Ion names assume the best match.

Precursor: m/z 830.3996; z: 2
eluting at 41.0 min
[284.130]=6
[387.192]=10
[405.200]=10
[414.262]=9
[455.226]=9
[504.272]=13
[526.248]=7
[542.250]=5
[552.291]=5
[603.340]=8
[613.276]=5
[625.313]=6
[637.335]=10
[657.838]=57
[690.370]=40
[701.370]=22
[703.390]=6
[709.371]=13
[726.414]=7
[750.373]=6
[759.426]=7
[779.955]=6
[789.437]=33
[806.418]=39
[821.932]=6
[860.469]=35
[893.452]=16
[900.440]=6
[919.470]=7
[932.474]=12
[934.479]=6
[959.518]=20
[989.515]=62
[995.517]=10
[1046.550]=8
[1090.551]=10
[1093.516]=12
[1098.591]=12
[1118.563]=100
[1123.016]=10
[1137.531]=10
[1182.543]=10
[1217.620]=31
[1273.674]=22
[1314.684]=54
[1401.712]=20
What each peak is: 387.192: y3-H2O; 405.200: y3; 504.272: y4; 542.250: b5; 603.340: y5; 657.838: y12^2; 690.370: y6; 701.370: y13^2; 789.437: y7; 860.469: y8; 989.515: y9; 1118.563: y10; 1217.620: y11; 1314.684: y12; 1401.712: y13
Proposed sequence: EESPVEEAVSVVEEK
Conf.: fairly confident
Also possible: none
PTMs: none | Theoretical neutral mass: 1658.7887 Da | Matched intensity: 61% | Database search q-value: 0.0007 | Precursor neutral mass: 1658.785 Da | Stretches of unproven order: E13-K15

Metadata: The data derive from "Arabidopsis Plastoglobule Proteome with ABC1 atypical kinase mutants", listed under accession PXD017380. The sample was sourced from Arabidopsis thaliana. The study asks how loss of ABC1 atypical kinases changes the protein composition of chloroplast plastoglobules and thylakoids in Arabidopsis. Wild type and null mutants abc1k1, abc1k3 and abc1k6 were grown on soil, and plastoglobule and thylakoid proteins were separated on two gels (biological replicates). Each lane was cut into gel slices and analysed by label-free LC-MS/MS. Recorded for this sample: strain: Col-0; time: 2.5 weeks growth; medium: soil, 16 hour photoperiod. Digestion: trypsin. MS/MS acquired on Q Exactive.